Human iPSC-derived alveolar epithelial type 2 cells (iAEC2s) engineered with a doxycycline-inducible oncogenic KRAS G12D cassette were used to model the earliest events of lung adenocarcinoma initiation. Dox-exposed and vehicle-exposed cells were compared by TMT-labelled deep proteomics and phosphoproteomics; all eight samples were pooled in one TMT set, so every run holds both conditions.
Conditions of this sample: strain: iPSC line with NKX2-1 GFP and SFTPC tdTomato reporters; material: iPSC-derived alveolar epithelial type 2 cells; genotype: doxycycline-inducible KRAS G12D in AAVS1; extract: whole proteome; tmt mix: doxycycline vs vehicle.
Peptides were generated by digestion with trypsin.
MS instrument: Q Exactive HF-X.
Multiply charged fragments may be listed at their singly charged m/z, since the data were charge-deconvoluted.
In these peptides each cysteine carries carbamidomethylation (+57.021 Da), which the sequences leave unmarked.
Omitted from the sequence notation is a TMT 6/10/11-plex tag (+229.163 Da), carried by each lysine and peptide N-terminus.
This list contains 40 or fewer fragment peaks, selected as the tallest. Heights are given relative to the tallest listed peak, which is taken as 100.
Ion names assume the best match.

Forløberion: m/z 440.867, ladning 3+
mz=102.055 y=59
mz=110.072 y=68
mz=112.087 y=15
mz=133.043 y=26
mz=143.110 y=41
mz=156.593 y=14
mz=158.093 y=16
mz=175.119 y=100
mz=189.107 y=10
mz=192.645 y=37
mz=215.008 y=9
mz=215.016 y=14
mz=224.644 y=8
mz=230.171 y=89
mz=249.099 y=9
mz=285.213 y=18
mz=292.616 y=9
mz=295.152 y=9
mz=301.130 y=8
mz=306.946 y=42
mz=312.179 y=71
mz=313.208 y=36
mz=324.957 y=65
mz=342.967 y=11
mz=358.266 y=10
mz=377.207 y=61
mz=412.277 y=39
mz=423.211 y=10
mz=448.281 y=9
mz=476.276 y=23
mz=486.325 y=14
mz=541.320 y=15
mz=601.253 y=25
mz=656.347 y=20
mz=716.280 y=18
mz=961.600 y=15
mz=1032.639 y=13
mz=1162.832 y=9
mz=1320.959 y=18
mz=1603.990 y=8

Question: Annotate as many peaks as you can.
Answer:
y1 175.119
cleaved tag 230.171
y2 312.179
imm(H) 110.072
b1 377.207
imm(E) 102.055
b2-CH4SO 412.277
imm(C(cam)) 133.043
y4 601.253
b2 476.276
b4-CH4SO 656.347
y5 716.280
y1-NH3 158.093
b3-CH4SO 541.320
imm(R-NH3) 112.087
y2 2+ 156.593
y3-H2O 423.211
y4-NH3 2+ 292.616
a2 448.281
y2-NH3 295.152
y4 2+ 301.130

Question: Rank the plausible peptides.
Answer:
- M(+15.99)VEDCEHR | 0.99

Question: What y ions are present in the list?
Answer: y1, y2, y4 and y5.

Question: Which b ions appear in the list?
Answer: b1 and b2.

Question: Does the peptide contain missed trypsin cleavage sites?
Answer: Count: 0.

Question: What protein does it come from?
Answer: Golgi apparatus protein 1 (GLG1, Q92896), residues 538 to 545.